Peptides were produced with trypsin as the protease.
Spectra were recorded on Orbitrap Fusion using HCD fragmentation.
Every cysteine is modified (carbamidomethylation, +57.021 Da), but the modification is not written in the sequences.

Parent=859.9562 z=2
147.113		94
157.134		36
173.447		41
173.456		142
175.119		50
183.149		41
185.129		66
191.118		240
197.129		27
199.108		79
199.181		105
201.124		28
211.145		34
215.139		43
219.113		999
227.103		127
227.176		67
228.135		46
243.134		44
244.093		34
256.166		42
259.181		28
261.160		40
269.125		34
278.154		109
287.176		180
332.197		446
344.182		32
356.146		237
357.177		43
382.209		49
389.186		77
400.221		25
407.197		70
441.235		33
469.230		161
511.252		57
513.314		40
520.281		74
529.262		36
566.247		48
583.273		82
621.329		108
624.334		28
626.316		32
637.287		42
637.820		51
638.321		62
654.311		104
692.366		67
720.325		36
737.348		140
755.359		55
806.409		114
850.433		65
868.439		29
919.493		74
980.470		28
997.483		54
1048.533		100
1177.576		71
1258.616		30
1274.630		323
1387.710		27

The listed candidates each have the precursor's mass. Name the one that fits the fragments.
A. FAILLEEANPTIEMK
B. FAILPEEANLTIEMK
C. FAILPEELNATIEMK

C

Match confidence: 0.99
Annotation: b2 at 219.113 | b3 at 332.197 | y11 at 1274.630 | a2 at 191.118 | int PEE at 356.146 | int LPEE at 469.230 | int PE at 227.103 | y7 at 806.409 | y2 at 278.154 | y5 at 621.329 | int IL-CO at 199.181 | int PEELNA at 654.311 | y9 at 1048.533 | y1 at 147.113 | int PEELN at 583.273 | int PE-CO at 199.108 | y3-H2O at 389.186 | y8 at 919.493 | y4 at 520.281 | y10 at 1177.576 | y3 at 407.197 | int IL at 227.176 | y6 at 692.366 | int AI at 185.129 | y11++ isotope at 638.321 | y11++ at 637.820 | int LN at 228.135 | int EL at 243.134 | int TI at 215.139 | int ELN at 357.177 | int LP-CO at 183.149 | int AI-CO at 157.134 | int LP at 211.145 | int TIE at 344.182 | int TI-H2O at 197.129 | y12 at 1387.710 | int LNAT at 400.221